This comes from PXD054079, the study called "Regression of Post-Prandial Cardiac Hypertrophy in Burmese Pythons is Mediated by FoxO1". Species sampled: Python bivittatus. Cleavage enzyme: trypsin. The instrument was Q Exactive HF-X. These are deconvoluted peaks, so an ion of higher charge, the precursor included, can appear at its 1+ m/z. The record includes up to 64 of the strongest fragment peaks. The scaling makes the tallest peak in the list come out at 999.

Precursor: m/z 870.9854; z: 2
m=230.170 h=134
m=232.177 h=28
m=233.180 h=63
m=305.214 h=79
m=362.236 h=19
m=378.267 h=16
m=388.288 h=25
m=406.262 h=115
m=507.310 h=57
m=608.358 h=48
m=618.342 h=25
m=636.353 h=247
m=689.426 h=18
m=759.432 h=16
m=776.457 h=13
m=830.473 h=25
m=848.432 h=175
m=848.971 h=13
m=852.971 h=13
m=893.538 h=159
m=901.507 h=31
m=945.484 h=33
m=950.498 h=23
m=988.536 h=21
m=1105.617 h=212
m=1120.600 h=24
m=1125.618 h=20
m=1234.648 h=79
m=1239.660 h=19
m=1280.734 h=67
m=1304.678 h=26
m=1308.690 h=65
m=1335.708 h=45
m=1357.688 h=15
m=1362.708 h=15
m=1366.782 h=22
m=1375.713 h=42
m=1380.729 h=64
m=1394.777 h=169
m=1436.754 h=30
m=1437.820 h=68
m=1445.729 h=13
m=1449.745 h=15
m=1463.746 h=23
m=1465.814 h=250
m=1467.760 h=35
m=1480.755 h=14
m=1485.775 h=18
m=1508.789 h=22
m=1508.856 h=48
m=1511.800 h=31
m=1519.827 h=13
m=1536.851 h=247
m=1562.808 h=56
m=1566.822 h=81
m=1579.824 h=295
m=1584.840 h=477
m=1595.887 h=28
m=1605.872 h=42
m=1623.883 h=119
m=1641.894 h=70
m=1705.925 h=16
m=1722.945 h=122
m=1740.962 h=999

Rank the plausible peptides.
(+304.21)-TTEPDK(+304.21)NAASV (secure, 99%)

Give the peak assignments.
mz,ion
305.214,whole tag
378.267,a1
406.262,b1
507.310,b2
608.358,a3
618.342,b3-H2O
636.353,b3
689.426,int. K(+304.21)NAA
759.432,int. PDK(+304.21)N
830.473,int. PDK(+304.21)NA
848.432,b5
893.538,y6
901.507,int. PDK(+304.21)NAA
1105.617,y8
1280.734,b6
1335.708,y10
1366.782,a7
1394.777,b7
1437.820,a8
1465.814,b8
1508.856,a9
1519.827,b9-NH3
1536.851,b9
1595.887,a10
1605.872,b10-H2O
1623.883,b10
1740.962,p

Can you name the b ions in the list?
b1, b2, b3, b5, b6, b7, b8, b9 and b10.

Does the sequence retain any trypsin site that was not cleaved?
The sequence shows 1: after K6.

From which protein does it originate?
Iron-sulfur cluster assembly enzyme ISCU (ISCU, A0A9F2R1R6), residues 156 to 166.

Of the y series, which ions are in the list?
y6, y8 and y10.